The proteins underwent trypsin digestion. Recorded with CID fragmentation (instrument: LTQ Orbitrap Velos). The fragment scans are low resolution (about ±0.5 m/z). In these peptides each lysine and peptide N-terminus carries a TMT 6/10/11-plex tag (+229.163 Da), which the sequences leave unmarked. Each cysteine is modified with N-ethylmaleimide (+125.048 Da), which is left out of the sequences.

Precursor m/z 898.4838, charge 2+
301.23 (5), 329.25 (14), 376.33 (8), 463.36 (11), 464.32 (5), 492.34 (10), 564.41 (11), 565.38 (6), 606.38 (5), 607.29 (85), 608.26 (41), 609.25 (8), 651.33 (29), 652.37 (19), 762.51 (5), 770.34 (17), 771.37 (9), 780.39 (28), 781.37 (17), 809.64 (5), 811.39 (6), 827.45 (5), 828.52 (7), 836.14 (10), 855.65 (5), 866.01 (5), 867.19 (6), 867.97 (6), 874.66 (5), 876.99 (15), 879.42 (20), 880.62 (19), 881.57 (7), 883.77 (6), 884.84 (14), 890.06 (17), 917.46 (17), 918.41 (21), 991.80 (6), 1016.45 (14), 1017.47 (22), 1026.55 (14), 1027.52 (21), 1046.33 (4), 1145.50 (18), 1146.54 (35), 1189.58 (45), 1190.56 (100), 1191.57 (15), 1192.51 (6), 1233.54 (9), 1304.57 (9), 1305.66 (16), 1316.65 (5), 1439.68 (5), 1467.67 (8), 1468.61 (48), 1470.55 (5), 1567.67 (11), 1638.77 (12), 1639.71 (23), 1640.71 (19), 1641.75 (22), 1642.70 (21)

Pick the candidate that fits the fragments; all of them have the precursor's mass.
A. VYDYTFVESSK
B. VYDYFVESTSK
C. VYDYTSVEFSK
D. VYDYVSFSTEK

The answer is VYDYFVESTSK, option B. Compare the matched b and y ions: 11 for A, 18 for B, 11 for C and 13 for D.

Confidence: 99%
Ions assigned: 607.29 = b(3), 1189.58 = y(8), 608.26 = b(3) 13C, 651.33 = y(4), 780.39 = y(5), 879.42 = y(6), 1145.50 = b(7), 781.37 = y(5) 13C, 917.46 = b(5), 770.34 = b(4), 1016.45 = b(6), 1026.55 = y(7), 329.25 = b(1), 463.36 = y(2), 564.41 = y(3), 492.34 = b(2), 771.37 = b(4) 13C, 1304.57 = y(9), 376.33 = y(1), 1467.67 = y(10), 1316.65 = b(9)-NH3, 762.51 = y(5)-H2O, 301.23 = a(1)